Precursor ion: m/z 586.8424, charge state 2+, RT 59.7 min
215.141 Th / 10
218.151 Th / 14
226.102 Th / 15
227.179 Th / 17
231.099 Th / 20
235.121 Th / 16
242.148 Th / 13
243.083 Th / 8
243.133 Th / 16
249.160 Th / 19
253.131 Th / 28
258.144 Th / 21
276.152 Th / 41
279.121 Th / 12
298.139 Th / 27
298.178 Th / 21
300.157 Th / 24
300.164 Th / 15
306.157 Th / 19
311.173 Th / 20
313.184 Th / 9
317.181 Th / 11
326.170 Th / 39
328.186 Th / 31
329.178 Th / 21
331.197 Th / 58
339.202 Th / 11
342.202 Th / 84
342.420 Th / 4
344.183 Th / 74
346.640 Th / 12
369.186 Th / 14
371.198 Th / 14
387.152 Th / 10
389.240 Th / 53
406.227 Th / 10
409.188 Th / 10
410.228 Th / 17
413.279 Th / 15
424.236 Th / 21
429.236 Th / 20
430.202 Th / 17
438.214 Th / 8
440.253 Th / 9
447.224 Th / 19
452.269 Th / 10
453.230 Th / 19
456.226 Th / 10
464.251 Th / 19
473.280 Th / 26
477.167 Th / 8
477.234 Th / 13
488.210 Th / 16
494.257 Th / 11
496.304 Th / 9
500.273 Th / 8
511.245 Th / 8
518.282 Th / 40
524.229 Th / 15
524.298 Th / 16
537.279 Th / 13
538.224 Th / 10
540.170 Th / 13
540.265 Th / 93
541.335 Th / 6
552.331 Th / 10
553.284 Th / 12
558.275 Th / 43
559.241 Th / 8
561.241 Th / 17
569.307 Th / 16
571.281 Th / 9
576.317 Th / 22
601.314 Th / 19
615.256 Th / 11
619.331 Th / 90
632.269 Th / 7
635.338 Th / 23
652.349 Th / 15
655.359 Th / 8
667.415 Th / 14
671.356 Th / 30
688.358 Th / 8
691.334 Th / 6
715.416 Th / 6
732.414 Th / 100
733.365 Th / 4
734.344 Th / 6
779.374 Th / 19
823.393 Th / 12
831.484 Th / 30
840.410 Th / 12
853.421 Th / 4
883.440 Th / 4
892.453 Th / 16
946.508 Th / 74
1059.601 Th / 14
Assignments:
ion	m/z
y2	276.152
y3	389.240
y4	518.282
y5	619.331
y6	732.414
y7	831.484
y8	946.508
y9	1059.601
b2	227.179
b3	342.202
y2-H2O	258.144
y4-H2O	500.273
y5-H2O	601.314
internal-LTE-H2O	326.170
internal-LDV	328.186
internal-LTE	344.183
internal-DVLT	429.236
First choice: LLDVLTELEK [0.99]
Calculated monoisotopic mass: 1171.6700 Da; Error: +0.2 ppm; Share of listed intensity explained: 38%; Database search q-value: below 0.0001; Source protein: AMSH-like ubiquitin thioesterase 1 (AMSH1, Q8VYB5); Position in protein: 87-96; Taxon: Arabidopsis thaliana

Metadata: Organism of origin: Arabidopsis thaliana. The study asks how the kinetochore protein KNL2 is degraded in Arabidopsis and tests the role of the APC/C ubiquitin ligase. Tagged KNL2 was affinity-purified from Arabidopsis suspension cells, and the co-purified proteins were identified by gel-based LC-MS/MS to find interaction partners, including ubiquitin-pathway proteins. GS-tagged KNL2 was affinity-purified on IgG magnetic beads from PSB-D cell extracts, separated by SDS-PAGE, and the gel lanes were sliced and digested in-gel with trypsin. Peptides were run on a C18 nanoLC coupled to a maXis plus UHR-QTOF with DDA and CID. Sample conditions: extract: IgG bead affinity purification, in-gel tryptic digest. Proteins were digested with trypsin. The peptides were measured on maXis.